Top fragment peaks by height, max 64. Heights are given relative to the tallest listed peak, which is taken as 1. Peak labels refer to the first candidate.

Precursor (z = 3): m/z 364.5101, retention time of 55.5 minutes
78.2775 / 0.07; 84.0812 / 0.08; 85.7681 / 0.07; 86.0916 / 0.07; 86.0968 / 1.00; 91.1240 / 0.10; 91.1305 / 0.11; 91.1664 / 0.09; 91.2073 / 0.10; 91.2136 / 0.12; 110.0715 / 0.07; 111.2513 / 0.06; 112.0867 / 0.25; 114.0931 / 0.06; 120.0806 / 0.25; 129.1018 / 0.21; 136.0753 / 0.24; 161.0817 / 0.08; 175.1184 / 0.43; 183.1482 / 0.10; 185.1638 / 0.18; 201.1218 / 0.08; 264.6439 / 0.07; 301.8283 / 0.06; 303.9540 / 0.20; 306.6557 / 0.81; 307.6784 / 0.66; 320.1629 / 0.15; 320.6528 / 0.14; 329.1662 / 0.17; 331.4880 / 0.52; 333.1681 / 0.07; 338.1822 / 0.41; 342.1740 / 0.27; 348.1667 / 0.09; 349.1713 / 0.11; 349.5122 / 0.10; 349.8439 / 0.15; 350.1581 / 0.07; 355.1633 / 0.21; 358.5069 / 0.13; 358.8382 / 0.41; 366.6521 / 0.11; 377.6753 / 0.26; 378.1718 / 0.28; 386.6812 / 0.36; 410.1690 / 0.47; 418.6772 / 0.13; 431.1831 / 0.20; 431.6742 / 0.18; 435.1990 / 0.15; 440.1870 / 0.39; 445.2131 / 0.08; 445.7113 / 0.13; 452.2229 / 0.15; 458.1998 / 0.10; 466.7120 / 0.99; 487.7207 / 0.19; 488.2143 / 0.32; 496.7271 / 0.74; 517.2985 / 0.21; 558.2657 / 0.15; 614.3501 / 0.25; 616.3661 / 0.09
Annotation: 175.1184 y1; 338.1822 y2; 452.2229 y3; 366.6521 y5++; 440.1870 y6++; 496.7271 y7++; 331.4880 y7+++; 161.0817 y2-NH3++; 435.1990 y3-NH3; 431.1831 y6-H2O++; 431.6742 y6-NH3++; 487.7207 y7-H2O++; 488.2143 y7-NH3++; 185.1638 a2; 358.5069 precursor-H2O+++; 358.8382 precursor-NH3+++; 86.0968 immonium L/I; 112.0867 immonium R-NH3; 120.0806 immonium F; 136.0753 immonium Y
Best candidate: VIFLENYR + a calcium ion in place of two protons (+37.947 Da) (site open) (0.90)

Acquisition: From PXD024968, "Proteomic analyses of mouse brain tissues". The sample was taken from Mus musculus. Proteins were cut into peptides with trypsin. Fragmentation by HCD; spectra measured on Q Exactive HF.